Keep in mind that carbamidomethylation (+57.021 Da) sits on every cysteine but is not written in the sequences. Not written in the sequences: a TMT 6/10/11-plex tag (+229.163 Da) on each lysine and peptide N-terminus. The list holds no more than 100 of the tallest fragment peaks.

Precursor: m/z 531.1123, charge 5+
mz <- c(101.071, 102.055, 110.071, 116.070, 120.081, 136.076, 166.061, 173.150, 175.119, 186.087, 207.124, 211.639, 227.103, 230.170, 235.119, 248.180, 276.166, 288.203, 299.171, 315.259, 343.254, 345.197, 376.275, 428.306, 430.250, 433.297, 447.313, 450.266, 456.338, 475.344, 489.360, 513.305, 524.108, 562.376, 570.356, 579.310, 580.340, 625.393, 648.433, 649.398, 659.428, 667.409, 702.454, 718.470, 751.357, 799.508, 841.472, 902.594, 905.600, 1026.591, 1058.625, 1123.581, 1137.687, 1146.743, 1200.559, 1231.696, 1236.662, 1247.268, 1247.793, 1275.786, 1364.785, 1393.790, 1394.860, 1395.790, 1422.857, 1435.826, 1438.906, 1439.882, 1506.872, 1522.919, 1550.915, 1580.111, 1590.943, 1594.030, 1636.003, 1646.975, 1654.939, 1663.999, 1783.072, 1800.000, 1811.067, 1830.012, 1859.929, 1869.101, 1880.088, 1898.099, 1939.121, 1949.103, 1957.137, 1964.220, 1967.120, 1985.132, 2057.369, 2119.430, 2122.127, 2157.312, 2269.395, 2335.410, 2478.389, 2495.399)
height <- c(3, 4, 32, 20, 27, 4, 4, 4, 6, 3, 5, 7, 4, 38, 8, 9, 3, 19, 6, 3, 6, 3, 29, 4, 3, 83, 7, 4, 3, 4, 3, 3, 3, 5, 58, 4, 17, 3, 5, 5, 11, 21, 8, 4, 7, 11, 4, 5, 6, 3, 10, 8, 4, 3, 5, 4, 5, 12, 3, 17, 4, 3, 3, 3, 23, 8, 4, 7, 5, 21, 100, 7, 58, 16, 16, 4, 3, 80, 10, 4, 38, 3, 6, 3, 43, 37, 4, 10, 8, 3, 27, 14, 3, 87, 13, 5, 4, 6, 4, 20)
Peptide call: DKSKEFQLFSSPHGK (prob. 99%)
Mods: only the fixed ones | Molecular formula: C110[13C]16H199N25[15N]4O32 | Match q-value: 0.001 | Source protein: Serotransferrin (TF, P02787) | Protein positions: 296-310 | Species: Homo sapiens | Precursor neutral mass: 2650.525 Da
Peak identities:
  1550.915 b7+
  433.297 y2+
  1663.999 b8+
  570.356 y3+
  1880.088 b10-H2O+
  230.170 tag ion
  1811.067 b9+
  1898.099 b10+
  110.071 imm. H
  376.275 y1+
  120.081 imm. F
  1967.120 b11-H2O+
  1422.857 b6+
  667.409 y4+
  1522.919 a7+
  1275.786 b5+
  1636.003 a8+
  1985.132 b11+
  1783.072 a9+
  1957.137 a11+
  702.454 b2+
  235.119 int(PH)
  207.124 int(PH-CO)
  649.398 y4-H2O+
  841.472 y6+
  1646.975 b8-NH3+
  102.055 imm. E
  345.197 b1+
  1146.743 b4+
  1247.793 a5+
  1394.860 a6+
  101.071 imm. Q

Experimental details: Sample source (organism): Homo sapiens. Sample details: material: esophageal biopsy; multiplexed: Barrett's esophagus, paired adjacent normal and non-Barrett's control biopsies. Proteolytic enzyme: trypsin. The mass spectrometer used for acquisition was Q Exactive HF-X. Fragment peaks have been charge-reduced to 1+ wherever their charge could be determined.